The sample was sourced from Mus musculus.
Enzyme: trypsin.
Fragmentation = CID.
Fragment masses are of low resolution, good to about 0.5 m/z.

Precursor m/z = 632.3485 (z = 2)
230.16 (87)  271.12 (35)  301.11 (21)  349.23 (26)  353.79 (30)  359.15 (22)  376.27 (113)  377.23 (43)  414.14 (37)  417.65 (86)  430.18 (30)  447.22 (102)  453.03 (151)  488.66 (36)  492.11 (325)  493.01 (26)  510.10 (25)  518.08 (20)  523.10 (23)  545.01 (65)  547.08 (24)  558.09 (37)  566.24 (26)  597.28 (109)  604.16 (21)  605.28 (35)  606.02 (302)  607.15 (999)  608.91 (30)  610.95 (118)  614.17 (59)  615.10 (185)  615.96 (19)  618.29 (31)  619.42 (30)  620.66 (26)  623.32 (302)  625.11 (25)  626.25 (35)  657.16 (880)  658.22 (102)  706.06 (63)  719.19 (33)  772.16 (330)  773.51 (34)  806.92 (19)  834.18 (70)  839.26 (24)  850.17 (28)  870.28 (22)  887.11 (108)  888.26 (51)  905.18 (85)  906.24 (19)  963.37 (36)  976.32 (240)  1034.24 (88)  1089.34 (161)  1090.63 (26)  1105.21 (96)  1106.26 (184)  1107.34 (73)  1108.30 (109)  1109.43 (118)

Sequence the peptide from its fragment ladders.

The precursor at m/z 632.3485, charge 2+, has a neutral mass of 1262.682 Da.

y ions read from the C-terminal end; the starting point is water plus a proton (19.018):
y? 359.15: +340.13 = an unassigned stretch
y? 430.18: +71.03 = A
y? 558.09: +127.91 = Q
y? 657.16: +99.07 = V
y? 772.16: +115.00 = D
y? 887.11: +114.95 = D
Whole peptide (MH+) minus the last y ion: 376.58 = F with the terminal +229.16

b-ion series, N-terminus onward, starting at 1.007 (a proton):
b2 492.11: +491.10 = a gap that fits D + F, or D + M(+15.99), or M + M, or V + Y, after taking off the terminal +229.16 (order open)
b3 607.15: +115.04 = D
b4 706.06: +98.91 = V
b5 834.18: +128.12 = Q
b6 905.18: +71.00 = A
b7 976.32: +71.14 = A
b8 1089.34: +113.02 = L/I
What is left from the last b ion to MH+ less water: 156.34 = R

The matching peptide is (+229.16)-FDDVQAAIR; 1262.682 Da is its calculated mass. Caveat: nothing in these steps tells L from I.

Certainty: 99%
Annotated peaks: y3 (359.15); y4 (430.18); y5 (558.09); y6 (657.16); y7 (772.16); y8 (887.11); b2 (492.11); b3 (607.15); b4 (706.06); b5 (834.18); b6 (905.18); b7 (976.32); b8 (1089.34); y8-17 (870.28); parent-18(2+) (623.32); b2 iso1 (493.01); y6 iso1 (658.22); b6 iso1 (906.24)